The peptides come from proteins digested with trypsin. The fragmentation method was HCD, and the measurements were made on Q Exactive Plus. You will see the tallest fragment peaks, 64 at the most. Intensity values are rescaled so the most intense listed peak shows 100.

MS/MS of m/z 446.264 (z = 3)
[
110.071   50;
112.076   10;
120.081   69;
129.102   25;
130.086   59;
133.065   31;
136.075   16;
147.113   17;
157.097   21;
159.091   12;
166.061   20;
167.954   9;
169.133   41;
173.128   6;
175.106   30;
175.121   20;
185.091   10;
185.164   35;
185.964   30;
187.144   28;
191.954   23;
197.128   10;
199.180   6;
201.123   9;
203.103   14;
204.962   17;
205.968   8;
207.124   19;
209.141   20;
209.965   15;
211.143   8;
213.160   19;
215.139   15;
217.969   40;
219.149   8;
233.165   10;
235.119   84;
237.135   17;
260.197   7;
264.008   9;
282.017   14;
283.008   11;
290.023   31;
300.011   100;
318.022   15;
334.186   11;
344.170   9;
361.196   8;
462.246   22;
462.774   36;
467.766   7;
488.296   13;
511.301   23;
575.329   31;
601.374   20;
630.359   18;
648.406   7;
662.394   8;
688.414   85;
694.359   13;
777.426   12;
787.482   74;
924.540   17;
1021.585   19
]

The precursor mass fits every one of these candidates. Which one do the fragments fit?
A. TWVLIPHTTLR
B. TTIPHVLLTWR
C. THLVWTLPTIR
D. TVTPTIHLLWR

TTIPHVLLTWR, labeled B.

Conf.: 0.99
Peak identities: y5 688.414 | y6 787.482 | Imm-H 110.071 | y7^2 462.774 | y4 575.329 | a2 175.106 | y8^2 511.301 | y3 462.246 | y1 175.121 | y8 1021.585 | y7 924.540 | b2 203.103 | Imm-W 159.091 | internal-PHV 334.186 | b2-H2O 185.091 | y2-NH3 344.170 | y2 361.196